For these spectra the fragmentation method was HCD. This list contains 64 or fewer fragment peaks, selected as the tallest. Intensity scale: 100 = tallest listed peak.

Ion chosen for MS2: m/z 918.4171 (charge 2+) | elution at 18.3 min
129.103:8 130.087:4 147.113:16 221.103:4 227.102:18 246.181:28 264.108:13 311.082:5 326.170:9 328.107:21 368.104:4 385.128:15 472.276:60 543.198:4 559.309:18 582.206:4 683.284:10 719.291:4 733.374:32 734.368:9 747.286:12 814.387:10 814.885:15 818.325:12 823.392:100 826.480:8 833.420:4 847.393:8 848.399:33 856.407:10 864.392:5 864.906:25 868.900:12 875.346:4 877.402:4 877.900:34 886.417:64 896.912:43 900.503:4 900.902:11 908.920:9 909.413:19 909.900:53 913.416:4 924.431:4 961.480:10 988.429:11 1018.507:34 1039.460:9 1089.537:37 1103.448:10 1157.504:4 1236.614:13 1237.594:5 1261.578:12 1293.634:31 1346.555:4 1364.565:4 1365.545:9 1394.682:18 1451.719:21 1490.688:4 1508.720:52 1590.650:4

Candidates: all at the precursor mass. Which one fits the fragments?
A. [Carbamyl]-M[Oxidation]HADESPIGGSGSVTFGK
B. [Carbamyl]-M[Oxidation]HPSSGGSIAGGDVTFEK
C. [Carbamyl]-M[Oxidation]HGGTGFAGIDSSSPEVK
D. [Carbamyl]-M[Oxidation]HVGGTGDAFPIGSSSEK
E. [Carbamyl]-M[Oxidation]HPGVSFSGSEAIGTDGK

The answer is C, [Carbamyl]-M[Oxidation]HGGTGFAGIDSSSPEVK. The number of matched b and y ions is 4 for A, 5 for B, 24 for C, 4 for D and 4 for E.

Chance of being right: 99%
Ions assigned:
ion	m/z
y(1)	147.113
y(2)	246.181
y(4)	472.276
y(5)	559.309
y(7)	733.374
y(8)	848.399
y(9)	961.480
y(10)	1018.507
y(11)	1089.537
y(12)	1236.614
y(13)	1293.634
y(14)	1394.682
y(16)	1508.720
y(17)^2	823.392
b(2)	328.107
b(3)	385.128
b(5)	543.198
b(7)	747.286
b(8)	818.325
b(9)	875.346
b(10)	988.429
b(11)	1103.448
b(14)	1364.565
b(16)	1590.650
y(1)-H2O	129.103
y(1)-NH3	130.087
y(17)-H2O^2	814.387
y(17)-NH3^2	814.885
b(2)-CH4SO	264.108
b(6)-H2O	582.206
b(10)-CH4SO	924.431
b(11)-CH4SO	1039.460
b(14)-H2O	1346.555
a(7)	719.291
parent-CH4SO^2	886.417
parent-H2O^2	909.413
parent-NH3^2	909.900
int PE	227.102
int PEV	326.170